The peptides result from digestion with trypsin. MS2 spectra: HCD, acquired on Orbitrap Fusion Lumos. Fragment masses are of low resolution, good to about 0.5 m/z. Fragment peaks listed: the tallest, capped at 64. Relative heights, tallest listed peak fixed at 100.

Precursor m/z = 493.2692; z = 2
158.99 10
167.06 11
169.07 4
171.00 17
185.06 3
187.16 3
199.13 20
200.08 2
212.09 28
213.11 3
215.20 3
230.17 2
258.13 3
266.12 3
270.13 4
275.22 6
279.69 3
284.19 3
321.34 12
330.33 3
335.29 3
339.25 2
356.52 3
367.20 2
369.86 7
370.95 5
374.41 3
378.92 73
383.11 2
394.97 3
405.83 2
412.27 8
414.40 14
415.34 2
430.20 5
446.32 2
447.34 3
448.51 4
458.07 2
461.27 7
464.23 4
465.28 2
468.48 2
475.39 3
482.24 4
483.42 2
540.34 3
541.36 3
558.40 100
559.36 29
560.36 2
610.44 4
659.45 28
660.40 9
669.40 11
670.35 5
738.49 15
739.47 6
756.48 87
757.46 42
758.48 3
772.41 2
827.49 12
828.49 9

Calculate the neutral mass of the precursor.
984.524 Da, from (m/z − 1.00728) × 2.

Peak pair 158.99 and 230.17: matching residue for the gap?
The spacing of 71.18 matches alanine (A), whose residue mass is 71.04.

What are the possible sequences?
  ASAPTPSVQK | 99%

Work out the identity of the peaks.
158.99 b2, 212.09 b3-H2O, 230.17 b3, 275.22 y2, 321.34 y6-H2O++, 374.41 y3, 378.92 y7++, 414.40 y8++, 461.27 y4, 540.34 y5-H2O, 558.40 y5, 559.36 y5 isotope, 659.45 y6, 660.40 y6 isotope, 738.49 y7-H2O, 756.48 y7, 757.46 y7 isotope, 827.49 y8

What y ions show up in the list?
y2, y3, y4, y5, y6, y7 and y8.

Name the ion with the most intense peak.
m/z 558.40 = y5; the last 5 residues (PSVQK), charge 1+.

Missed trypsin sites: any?
No.

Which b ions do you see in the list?
b2 and b3.